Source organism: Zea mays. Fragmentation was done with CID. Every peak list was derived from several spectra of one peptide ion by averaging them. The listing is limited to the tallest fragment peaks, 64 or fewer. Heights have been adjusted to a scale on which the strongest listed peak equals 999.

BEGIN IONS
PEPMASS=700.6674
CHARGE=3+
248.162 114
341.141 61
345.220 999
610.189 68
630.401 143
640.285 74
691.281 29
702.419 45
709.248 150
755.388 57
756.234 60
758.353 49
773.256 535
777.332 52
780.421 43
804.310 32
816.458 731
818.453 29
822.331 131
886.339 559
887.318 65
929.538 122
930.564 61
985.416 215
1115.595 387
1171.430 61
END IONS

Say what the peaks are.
{"248.162": "y2", "345.220": "y3", "610.189": "b5", "630.401": "y6", "709.248": "b6-CH4SO", "773.256": "b6", "816.458": "y8", "822.331": "b7-CH4SO", "886.339": "b7", "929.538": "y9", "985.416": "b8", "1115.595": "y11", "1171.430": "b10"}

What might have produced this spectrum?
AM[+15.9949]M[+15.9949]DEYLVGEIDAATIPTK
Match confidence: almost certain, 99%
Lower-ranked matches: n/a